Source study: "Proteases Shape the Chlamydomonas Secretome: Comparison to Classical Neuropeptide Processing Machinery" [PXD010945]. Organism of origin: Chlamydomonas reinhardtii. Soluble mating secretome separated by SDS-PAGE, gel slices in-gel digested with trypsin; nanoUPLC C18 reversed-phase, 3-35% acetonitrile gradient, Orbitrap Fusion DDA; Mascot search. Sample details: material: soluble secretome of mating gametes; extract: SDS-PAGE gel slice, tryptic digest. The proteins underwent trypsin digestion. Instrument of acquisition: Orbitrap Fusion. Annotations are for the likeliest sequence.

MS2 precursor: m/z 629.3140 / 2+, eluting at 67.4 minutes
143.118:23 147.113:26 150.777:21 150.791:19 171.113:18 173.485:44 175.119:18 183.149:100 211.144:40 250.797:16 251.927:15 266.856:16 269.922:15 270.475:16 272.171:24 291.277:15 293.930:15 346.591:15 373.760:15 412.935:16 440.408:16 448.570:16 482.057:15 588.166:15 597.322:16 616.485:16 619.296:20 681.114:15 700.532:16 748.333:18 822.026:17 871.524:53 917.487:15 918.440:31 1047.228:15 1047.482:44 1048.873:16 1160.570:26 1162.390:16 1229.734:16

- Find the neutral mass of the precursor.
  The m/z less the proton mass (1.00728), all multiplied by 2, is 1256.613 Da.

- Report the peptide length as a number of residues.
  Length: 11 residues.

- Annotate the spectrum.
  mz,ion
147.11,y1
619.30,y5
748.33,y6
918.44,y8
1047.48,y9
1160.57,y10
211.14,b2
183.15,a2

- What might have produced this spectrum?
  1. PIEGIELDDEK, probability 99%

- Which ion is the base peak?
  Ion a2 is the peak at m/z 183.149: the first 2 residues (PI), charge 1+, minus CO.